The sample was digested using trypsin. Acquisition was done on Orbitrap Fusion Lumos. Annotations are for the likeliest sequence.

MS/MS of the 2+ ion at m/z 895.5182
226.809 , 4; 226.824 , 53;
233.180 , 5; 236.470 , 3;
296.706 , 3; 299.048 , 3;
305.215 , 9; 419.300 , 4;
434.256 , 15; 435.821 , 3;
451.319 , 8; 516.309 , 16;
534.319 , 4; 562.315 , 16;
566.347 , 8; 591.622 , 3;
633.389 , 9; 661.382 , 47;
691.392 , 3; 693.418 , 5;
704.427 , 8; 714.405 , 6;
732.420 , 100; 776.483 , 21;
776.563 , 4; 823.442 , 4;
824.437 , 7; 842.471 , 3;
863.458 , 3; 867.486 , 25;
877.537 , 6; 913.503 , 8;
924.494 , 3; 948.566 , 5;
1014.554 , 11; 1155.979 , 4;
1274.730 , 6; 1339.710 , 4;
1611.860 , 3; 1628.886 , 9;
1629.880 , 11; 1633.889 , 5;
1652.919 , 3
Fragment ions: intact tag 305.215; y1 451.319; b2 516.309; y2 566.347; b4 714.405; y4 776.483; b5 842.471; y5 877.537; b6 913.503; y6 948.566; b7 1014.554; y9 1274.730; b10 1339.710
Interpretation: [+304.2071]-PNPTQATPIDK[+304.2071]
Certainty: 99%
Alternative assignments: none in contention
Mods: a TMTpro tag on the N-terminus and a TMTpro tag on K11; Formula: C67[13C]14H134N16[15N]4O24; Error: -0.7 ppm; Explained intensity: 23%; Bond coverage: 7 of 10